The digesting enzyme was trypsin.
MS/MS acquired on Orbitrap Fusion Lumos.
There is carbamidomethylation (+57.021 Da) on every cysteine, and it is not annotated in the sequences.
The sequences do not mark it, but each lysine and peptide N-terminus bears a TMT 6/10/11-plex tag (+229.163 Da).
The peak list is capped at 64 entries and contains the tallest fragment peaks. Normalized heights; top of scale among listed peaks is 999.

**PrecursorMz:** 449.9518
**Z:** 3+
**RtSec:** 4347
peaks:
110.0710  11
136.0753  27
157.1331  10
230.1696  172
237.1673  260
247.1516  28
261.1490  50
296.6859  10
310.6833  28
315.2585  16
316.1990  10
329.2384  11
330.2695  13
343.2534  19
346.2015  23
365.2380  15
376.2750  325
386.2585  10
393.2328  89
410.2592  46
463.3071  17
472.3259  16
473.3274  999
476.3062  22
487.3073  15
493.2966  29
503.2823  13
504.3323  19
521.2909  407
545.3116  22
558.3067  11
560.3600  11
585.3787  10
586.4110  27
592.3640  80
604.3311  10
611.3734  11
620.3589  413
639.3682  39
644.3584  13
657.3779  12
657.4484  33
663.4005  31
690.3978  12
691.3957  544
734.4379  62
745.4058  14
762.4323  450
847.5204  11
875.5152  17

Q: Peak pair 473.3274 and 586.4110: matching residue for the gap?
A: The peaks are 113.0836 apart, matching leucine or isoleucine (L/I) with residue mass 113.0841.

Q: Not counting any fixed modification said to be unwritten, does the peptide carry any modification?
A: No.

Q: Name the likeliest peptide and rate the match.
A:
* YQVAALPK (99%)

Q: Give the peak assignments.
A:
- y1 +K, 376.2750
- y2 +P, 473.3274
- y2²⁺, 237.1673
- y3 +L, 586.4110
- y4 +A, 657.4484
- b1 +Y, 393.2328
- b2 +Q, 521.2909
- b3 +V, 620.3589
- b4 +A, 691.3957
- b5 +A, 762.4323
- b6 +L, 875.5152
- b2-H2O, 503.2823
- b5-NH3, 745.4058
- a1, 365.2380
- a2, 493.2966
- a3, 592.3640
- a4, 663.4005
- a5, 734.4379
- a6, 847.5204
- immonium Y, 136.0753
- tag ion, 230.1696

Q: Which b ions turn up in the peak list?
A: b1, b2, b3, b4, b5 and b6.

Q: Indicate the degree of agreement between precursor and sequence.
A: +0.6 ppm, based on a calculated m/z of 449.9515.

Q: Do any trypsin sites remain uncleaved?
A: No site was missed.

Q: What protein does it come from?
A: 2-iminobutanoate/2-iminopropanoate deaminase (A0ABI7YKF6), residues 274 to 281.